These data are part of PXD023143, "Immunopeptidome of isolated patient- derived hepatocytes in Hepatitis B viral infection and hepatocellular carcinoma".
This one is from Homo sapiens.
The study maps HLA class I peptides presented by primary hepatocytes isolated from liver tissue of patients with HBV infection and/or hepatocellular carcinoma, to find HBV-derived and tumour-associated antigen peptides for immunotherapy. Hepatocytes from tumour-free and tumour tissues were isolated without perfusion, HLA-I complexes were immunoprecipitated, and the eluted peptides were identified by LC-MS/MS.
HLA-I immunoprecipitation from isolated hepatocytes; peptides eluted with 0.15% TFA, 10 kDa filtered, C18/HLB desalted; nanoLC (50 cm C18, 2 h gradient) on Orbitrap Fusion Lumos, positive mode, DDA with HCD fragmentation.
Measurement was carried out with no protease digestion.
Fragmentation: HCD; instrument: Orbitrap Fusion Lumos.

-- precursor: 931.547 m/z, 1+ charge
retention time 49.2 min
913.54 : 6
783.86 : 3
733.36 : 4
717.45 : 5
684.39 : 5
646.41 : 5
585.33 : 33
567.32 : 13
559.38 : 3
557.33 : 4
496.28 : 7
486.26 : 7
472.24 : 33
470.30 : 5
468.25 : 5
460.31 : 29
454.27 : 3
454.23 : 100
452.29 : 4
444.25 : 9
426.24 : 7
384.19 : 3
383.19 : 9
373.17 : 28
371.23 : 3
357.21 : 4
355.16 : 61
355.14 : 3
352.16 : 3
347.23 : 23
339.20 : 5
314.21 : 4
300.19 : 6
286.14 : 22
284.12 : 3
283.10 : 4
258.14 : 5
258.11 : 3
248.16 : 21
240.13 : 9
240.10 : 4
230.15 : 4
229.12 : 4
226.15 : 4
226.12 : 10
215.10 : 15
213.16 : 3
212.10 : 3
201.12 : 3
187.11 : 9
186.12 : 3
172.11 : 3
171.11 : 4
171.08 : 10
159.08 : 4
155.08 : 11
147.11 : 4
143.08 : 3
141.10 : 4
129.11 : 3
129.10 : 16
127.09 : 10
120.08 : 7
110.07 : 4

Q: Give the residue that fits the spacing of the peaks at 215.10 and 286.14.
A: The separation is 71.04, consistent with alanine (A) at residue mass 71.04.

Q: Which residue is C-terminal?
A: That is lysine (K).

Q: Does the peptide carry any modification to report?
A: No, there is none to report.

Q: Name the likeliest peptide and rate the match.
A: DVASVIVTK, probability 99%

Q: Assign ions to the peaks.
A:
147.11: y1+
248.16: y2+
347.23: y3+
460.31: y4+
559.38: y5+
646.41: y6+
717.45: y7+
215.10: b2+
286.14: b3+
373.17: b4+
472.24: b5+
585.33: b6+
684.39: b7+
129.10: y1-H2O+
230.15: y2-H2O+
355.16: b4-H2O+
454.23: b5-H2O+
567.32: b6-H2O+
187.11: a2+
258.14: a3+
444.25: a5+
557.33: a6+
913.54: precursor-H2O+
159.08: internal AS
171.11: internal VA
201.12: internal VT
213.16: internal VI
300.19: internal SVI
314.21: internal IVT
357.21: internal VASV
371.23: internal ASVI

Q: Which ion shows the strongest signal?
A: At m/z 454.23: b5-H2O+, corresponding to the first 5 residues (DVASV), charge 1+ after loss of water.